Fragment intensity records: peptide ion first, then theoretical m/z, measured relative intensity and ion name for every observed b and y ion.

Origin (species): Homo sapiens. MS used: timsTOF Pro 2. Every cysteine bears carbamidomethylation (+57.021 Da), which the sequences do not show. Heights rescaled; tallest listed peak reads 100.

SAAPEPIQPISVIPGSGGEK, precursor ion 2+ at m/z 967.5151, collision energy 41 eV
(327.17 19) "b4"
(456.21 56) "b5"
(631.30 100) "y7"
(666.35 83) "b7"
(744.39 58) "y8"
(794.40 73) "b8"
(930.49 21) "y10"
(1140.63 21) "y12"

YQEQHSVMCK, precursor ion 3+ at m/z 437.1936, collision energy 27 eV
(307.14 54) "y2"
(387.16 13) "b6^2"
(421.17 46) "b3"
(438.18 31) "y3"
(509.73 55) "y8^2"
(537.25 100) "y4"
(624.28 13) "y5"
(761.34 29) "y6"

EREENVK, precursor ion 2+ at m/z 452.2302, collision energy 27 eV
(246.18 35) "y2"
(286.15 28) "b2"
(360.22 27) "y3"
(415.19 41) "b3"
(489.27 42) "y4"
(544.24 51) "b4"
(618.31 16) "y5"
(658.28 100) "b5"
(757.35 32) "b6"

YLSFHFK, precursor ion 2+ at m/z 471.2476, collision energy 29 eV
(277.15 8) "b2"
(294.18 17) "y2"
(364.19 5) "b3"
(431.24 54) "y3"
(511.26 2) "b4"
(578.31 21) "y4"
(648.31 1) "b5"
(665.34 100) "y5"
(778.42 47) "y6"
(795.38 3) "b6"

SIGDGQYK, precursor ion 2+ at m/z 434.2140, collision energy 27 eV
(310.18 10) "y2"
(438.23 14) "y3"
(495.26 4) "y4"
(610.28 3) "y5"
(667.30 100) "y6"

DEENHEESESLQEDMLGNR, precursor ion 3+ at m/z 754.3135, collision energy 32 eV
(245.08 12) "b2"
(289.16 12) "y2"
(346.18 54) "y3"
(374.12 36) "b3"
(417.69 23) "y7^2"
(442.16 16) "b7^2"
(459.27 42) "y4"
(481.72 33) "y8^2"
(538.26 74) "y9^2"
(550.19 43) "b9^2"
(581.78 17) "y10^2"
(590.31 35) "y5"
(593.71 39) "b10^2"
(625.22 16) "b5"
(646.30 21) "y11^2"
(650.25 23) "b11^2"
(705.33 100) "y6"
(714.28 22) "b12^2"
(754.26 4) "b6"
(754.34 23) "y13^2"
(778.80 35) "b13^2"
(834.38 83) "y7"
(836.32 23) "b14^2"
(883.31 4) "b7"
(901.84 31) "b15^2"
(944.41 15) "y16^2"
(958.38 18) "b16^2"
(962.44 24) "y8"
(970.34 10) "b8"
(986.89 18) "b17^2"
(1008.93 10) "y17^2"
(1075.52 20) "y9"
(1099.38 16) "b9"
(1162.55 9) "y10"
(1186.41 17) "b10"
(1299.50 16) "b11"

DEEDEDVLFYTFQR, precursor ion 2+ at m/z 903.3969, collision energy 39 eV
(245.08 66) "b2"
(303.18 36) "y2"
(374.12 60) "b3"
(450.25 21) "y3"
(489.15 54) "b4"
(551.29 59) "y4"
(618.19 28) "b5"
(714.36 100) "y5"
(733.22 96) "b6"
(832.28 52) "b7"
(861.43 99) "y6"
(945.37 82) "b8"
(974.51 87) "y7"
(1073.58 7) "y8"
(1092.44 30) "b9"
(1188.60 8) "y9"
(1255.50 14) "b10"
(1317.65 7) "y10"
(1432.67 14) "y11"

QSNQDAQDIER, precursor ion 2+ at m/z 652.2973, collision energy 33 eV
(330.14 40) "b3"
(532.27 83) "y4"
(573.23 35) "b5"
(644.26 49) "b6"
(660.33 100) "y5"
(731.37 71) "y6"
(846.40 33) "y7"

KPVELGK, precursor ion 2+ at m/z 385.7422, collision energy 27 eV
(204.13 16) "y2"
(226.15 9) "b2"
(317.22 91) "y3"
(325.22 19) "b3"
(446.26 53) "y4"
(454.27 19) "b4"
(545.33 56) "y5"
(567.35 18) "b5"
(624.37 15) "b6"
(642.38 100) "y6"

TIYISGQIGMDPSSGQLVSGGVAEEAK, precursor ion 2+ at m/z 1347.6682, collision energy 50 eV
(218.15 55) "y2"
(347.19 82) "y3"
(378.20 18) "b3"
(476.24 82) "y4"
(491.29 66) "b4"
(547.27 98) "y5"
(578.32 86) "b5"
(646.34 66) "y6"
(703.36 45) "y7"
(760.38 25) "y8"
(763.40 82) "b7"
(847.42 100) "y9"
(876.48 80) "b8"
(933.50 43) "b9"
(946.48 75) "y10"
(1059.57 18) "y11"
(1064.54 38) "b10"
(1179.57 18) "b11"
(1244.65 18) "y13"